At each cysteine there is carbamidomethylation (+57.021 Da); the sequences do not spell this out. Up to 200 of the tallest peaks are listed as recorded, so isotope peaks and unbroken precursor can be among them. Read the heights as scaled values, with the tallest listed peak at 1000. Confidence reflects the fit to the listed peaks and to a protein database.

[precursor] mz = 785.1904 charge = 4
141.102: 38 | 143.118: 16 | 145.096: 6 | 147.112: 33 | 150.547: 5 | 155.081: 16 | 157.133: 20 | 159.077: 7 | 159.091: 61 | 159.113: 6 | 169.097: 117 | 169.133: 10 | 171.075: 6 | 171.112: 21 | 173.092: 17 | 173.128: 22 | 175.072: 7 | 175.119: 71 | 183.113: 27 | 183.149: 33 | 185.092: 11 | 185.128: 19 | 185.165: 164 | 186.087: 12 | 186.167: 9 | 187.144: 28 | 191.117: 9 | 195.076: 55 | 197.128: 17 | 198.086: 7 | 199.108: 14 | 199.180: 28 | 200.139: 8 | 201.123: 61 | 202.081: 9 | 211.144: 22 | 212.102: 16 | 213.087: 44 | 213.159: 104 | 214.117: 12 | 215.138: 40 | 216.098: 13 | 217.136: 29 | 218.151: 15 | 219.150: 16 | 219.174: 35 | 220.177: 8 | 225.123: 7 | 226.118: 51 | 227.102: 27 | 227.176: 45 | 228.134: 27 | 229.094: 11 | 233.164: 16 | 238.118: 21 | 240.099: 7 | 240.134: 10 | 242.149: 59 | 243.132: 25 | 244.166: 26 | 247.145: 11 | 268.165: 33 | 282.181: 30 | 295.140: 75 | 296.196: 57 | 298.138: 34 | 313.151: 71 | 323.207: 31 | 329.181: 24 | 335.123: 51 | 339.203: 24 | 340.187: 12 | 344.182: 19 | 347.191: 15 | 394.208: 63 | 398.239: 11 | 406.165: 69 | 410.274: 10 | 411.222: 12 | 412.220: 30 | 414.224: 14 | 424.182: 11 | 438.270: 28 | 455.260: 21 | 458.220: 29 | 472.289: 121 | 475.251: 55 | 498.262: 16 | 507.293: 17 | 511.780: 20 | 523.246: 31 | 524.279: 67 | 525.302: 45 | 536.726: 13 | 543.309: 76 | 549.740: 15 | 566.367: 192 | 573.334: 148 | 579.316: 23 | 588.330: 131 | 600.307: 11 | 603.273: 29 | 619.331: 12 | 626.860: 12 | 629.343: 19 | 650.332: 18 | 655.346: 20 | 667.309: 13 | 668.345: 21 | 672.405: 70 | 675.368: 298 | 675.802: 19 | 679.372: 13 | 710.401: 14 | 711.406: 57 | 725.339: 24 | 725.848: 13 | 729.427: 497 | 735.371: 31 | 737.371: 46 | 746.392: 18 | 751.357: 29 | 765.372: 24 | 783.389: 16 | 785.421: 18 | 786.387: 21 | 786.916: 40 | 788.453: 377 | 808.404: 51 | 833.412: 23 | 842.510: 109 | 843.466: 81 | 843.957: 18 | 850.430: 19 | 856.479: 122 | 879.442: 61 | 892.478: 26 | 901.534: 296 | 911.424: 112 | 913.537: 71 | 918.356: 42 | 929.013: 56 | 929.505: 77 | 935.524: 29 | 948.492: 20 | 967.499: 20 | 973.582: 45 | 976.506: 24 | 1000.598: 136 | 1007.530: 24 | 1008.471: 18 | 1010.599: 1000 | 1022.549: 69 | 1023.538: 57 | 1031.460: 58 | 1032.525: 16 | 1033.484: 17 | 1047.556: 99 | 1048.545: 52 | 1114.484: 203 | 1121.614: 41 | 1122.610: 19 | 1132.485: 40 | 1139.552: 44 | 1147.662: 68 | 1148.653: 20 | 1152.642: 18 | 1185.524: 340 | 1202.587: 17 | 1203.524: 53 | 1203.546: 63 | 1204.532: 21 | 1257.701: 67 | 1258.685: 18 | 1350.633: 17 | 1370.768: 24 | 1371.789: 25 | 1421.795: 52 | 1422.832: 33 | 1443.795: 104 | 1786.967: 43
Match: VLGSSVPLEASVLVTIEPAGSVPALGVTPTVR with a sodium ion in place of a proton (+21.982 Da); the site is not settled, probability 40%
Assigned peaks:
y1 +R	175.119
y4 +PTV	472.289
y5 +T	573.334
y6 +V	672.405
y7 +G	729.427
y8 +L	842.510
y9 +A	913.537
y10 +P	1010.599
y15	1421.795
y15^2	711.406
y16^2 +E[+21.9819]	786.916
y17^2 +I	843.466
y18 +T	1786.967
b2 +VL	213.159
b6	543.309
y4-NH3	455.260
y4-NH3^2	228.134
b4-H2O	339.203
b6-H2O	525.302
b10-H2O	935.524
b11-H2O	1022.549
b12-H2O	1121.614
a2	185.165
int(AGS-H2O)	198.086
int(AGS)	216.098
int(PAG)	226.118
int(ALG)	242.149
int(VPA)	268.165
int(PAL)	282.181
int(PAGS)	313.151
int(PLE)	340.187
int(PLEA)	411.222
int(PAGSV)	412.220
int(PALGV)	438.270
a2 M+1	186.167
b12-H2O M+1	1122.610

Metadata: The sample material stems from Homo sapiens. Sample details: material: kidney glomeruli (laser-microdissected, FFPE biopsy); clinical group: membranous nephropathy. The protease here was trypsin. Instrument used: Q Exactive.